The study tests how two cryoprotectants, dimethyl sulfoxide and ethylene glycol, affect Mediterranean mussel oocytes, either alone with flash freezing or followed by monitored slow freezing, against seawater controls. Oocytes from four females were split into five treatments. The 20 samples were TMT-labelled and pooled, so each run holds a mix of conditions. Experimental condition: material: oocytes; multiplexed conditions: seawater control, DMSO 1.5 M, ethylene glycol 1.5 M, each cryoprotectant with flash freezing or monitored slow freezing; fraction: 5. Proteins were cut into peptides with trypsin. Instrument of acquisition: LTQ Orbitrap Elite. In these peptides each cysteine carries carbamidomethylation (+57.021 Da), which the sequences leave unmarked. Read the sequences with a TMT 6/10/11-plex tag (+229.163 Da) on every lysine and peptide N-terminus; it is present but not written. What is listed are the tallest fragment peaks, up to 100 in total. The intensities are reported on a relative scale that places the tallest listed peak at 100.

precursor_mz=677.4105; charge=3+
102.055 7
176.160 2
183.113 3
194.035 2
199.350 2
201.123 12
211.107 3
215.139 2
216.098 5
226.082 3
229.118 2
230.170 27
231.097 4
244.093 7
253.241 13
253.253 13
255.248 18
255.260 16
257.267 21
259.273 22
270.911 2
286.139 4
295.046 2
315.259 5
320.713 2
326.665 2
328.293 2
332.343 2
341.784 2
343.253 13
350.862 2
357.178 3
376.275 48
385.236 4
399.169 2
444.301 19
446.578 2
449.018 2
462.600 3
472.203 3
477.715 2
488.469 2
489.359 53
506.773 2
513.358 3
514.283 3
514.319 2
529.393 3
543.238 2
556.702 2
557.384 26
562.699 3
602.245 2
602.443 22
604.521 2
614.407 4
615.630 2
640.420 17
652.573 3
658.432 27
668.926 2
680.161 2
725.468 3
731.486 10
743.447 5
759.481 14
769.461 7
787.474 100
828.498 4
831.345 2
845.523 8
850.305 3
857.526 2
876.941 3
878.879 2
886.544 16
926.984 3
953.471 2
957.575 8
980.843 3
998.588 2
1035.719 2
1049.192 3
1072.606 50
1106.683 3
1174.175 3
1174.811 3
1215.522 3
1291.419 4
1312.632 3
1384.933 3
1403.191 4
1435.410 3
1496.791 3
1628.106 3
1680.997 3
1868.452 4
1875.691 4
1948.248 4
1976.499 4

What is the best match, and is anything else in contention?
LTLTEVADLNELLK
ID confidence: 0.99

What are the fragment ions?
- 102.055: E immonium
- 201.123: EV-CO internal
- 211.107: EV-H2O internal
- 215.139: TL internal
- 216.098: NE-CO internal
- 226.082: NE-H2O internal
- 229.118: EV internal
- 230.170: cleaved tag
- 231.097: TE internal
- 244.093: NE internal
- 286.139: VAD internal
- 315.259: a(1)
- 343.253: b(1)
- 357.178: LNE internal
- 376.275: y(1)
- 444.301: b(2)
- 472.203: DLNE internal
- 489.359: y(2)
- 529.393: a(3)
- 557.384: b(3)
- 602.443: y(3)
- 640.420: b(4)-H2O
- 658.432: b(4)
- 731.486: y(4)
- 759.481: a(5)
- 769.461: b(5)-H2O
- 787.474: b(5)
- 828.498: y(5)-NH3
- 845.523: y(5)
- 886.544: b(6)
- 957.575: b(7)
- 1072.606: b(8)

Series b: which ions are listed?
b1, b2, b3, b4, b5, b6, b7 and b8.

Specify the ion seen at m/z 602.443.
Peak m/z 602.443 -> y(3): the last 3 residues (LLK), charge 1+.

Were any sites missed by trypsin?
Zero.